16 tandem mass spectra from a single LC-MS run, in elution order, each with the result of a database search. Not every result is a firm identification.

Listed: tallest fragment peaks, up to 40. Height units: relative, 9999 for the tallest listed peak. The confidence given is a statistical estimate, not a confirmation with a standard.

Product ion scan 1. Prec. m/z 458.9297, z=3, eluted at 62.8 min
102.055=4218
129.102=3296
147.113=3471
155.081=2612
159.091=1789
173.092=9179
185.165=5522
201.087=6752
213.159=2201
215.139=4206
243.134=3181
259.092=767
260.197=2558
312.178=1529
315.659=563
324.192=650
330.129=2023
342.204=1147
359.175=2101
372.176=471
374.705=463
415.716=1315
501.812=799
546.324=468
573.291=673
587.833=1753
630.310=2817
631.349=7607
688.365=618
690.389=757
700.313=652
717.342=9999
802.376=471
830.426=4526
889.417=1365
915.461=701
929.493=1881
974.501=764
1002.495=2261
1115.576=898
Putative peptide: ISGDAARYPAILK
Estimated probability: 95%
Bonds covered: 6 of 12
Explained peaks: 631.349 is y12++ | 147.113 is y1 | 129.102 is y1-H2O | 260.197 is y2 | 1002.495 is b10 | 587.833 is y11++ | 1115.576 is b11 | 501.812 is y9++ | 974.501 is a10

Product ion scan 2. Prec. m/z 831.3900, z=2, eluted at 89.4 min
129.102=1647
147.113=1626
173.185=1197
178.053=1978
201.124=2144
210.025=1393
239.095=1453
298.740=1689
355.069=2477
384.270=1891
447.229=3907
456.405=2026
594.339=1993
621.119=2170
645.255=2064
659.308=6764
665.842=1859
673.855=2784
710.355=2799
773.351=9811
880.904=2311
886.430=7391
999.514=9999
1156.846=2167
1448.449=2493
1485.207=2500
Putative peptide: SMTDEVLLNPDGSQR
Estimated probability: 90%
Bonds covered: 5 of 14
Explained peaks: 999.514 is y9 | 773.351 is y7 | 886.430 is y8 | 659.308 is y6 | 447.229 is y4 | 645.255 is b6-H2O

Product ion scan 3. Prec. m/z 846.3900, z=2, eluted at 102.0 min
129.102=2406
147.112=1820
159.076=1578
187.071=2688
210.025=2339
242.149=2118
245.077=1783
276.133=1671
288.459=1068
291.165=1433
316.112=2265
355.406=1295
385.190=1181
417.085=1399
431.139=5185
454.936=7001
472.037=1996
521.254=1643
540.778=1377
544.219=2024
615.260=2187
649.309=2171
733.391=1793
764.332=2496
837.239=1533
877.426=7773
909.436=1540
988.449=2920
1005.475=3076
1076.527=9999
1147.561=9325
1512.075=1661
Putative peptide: no peptide assigned

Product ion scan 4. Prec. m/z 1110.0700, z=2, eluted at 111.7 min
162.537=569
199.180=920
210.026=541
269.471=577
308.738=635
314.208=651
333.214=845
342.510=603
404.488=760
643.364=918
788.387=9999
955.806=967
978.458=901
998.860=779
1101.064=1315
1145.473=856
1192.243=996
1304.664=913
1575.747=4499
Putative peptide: no reliable match

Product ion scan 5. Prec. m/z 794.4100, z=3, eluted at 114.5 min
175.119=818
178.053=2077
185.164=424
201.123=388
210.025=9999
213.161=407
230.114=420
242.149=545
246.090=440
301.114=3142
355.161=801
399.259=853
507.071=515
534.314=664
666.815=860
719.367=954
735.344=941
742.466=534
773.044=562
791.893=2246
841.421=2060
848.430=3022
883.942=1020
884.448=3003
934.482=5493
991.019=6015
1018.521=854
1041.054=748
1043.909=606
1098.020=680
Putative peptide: unknown

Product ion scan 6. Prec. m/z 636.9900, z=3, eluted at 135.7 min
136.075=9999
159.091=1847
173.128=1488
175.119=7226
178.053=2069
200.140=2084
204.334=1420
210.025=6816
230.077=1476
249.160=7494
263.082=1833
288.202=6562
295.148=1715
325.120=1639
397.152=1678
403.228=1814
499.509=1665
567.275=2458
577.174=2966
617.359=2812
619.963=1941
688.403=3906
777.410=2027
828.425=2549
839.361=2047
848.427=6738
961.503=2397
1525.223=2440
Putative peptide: unknown

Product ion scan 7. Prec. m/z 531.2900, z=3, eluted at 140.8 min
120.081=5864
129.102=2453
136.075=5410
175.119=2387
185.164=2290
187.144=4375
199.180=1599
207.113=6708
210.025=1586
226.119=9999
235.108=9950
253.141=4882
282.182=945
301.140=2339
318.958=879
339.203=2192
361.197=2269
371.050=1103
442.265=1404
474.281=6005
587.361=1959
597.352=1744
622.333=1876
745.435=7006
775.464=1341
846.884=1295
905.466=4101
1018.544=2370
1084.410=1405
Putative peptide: not identified

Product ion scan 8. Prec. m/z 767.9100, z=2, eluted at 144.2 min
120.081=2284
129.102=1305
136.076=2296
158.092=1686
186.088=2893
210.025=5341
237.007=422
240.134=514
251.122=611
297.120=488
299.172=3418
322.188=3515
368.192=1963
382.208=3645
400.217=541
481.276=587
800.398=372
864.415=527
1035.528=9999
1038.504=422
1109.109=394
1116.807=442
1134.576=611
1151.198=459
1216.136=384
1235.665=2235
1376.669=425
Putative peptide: unknown

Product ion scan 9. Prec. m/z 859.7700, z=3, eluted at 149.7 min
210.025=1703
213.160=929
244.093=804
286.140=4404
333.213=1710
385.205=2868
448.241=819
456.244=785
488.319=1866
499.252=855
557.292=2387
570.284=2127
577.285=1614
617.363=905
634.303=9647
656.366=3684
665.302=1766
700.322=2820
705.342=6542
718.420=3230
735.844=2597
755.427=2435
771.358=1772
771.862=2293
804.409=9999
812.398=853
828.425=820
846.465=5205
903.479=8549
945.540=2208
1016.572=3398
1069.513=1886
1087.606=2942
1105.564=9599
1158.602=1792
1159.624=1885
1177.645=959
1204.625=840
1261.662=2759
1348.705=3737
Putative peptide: no reliable match

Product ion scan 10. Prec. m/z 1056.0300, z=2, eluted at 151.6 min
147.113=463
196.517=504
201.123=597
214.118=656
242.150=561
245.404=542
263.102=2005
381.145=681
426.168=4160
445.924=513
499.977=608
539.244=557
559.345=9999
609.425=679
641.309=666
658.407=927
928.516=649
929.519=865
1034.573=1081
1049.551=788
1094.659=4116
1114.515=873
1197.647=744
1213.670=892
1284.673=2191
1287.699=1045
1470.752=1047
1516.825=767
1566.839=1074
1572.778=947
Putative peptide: unidentified

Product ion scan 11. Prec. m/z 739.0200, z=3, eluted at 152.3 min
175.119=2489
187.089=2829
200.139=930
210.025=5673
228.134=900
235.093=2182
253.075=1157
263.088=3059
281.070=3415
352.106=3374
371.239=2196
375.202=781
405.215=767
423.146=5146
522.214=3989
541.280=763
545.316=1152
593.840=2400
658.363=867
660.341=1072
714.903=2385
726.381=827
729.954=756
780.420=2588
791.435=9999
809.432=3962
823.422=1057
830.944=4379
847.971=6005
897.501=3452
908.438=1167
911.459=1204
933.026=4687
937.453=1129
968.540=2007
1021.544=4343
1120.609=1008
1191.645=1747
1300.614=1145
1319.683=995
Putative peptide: no peptide assigned

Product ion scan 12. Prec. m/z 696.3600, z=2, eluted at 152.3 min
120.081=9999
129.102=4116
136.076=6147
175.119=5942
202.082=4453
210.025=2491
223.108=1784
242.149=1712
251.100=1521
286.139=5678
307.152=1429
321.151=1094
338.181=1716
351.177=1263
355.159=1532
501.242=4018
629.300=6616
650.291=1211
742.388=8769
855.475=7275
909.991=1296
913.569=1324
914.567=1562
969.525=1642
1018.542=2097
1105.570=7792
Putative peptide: no confident match

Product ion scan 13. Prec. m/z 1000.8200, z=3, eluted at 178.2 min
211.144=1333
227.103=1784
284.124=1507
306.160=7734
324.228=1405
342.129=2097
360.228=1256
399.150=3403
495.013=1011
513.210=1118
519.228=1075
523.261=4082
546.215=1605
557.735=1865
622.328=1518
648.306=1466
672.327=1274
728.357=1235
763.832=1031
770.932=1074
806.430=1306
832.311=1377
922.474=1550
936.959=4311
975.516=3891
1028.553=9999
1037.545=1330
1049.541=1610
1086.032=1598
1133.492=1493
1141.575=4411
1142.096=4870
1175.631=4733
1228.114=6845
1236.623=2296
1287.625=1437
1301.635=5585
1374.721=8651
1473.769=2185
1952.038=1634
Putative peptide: none found

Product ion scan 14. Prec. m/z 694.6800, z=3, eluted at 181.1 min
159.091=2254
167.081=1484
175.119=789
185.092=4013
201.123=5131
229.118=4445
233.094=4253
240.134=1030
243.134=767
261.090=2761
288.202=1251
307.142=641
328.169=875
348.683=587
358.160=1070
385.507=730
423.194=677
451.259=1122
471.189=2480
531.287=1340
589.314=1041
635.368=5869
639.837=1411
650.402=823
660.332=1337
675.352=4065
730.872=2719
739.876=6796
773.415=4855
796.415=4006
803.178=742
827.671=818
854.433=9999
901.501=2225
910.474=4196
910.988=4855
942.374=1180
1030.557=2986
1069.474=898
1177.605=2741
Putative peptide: HNHTDSVLM[Oxidation]EEIKENIR isolated at M+1
Estimated probability: 45%
Explained peaks: 796.415 is y13++ | 1030.557 is y8 | 1177.605 is y9 | 901.501 is y7 | 531.287 is y4 | 288.202 is y2 | 451.259 is y7++ | 175.119 is y1

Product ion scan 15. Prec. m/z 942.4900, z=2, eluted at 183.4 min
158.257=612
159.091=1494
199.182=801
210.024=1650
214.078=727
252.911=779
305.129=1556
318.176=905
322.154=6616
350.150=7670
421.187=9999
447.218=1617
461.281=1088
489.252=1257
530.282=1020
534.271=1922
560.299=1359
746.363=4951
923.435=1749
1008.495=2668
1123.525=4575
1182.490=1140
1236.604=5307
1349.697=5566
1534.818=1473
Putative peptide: unassigned

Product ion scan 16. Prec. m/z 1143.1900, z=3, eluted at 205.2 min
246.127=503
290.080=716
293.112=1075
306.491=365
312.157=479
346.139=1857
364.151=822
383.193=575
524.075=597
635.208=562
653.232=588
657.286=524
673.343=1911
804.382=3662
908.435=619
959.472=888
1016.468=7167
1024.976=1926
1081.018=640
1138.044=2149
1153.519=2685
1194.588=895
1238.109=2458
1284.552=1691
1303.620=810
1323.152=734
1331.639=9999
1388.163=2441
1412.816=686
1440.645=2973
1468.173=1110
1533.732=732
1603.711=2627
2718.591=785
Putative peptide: no peptide assigned

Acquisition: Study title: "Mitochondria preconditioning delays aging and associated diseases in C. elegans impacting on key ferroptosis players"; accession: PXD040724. The biological source of the sample is Caenorhabditis elegans. Sample conditions: material: whole worms; extract: tryptic digest of worm lysate. Digest: trypsin. Acquisition was done on Q Exactive.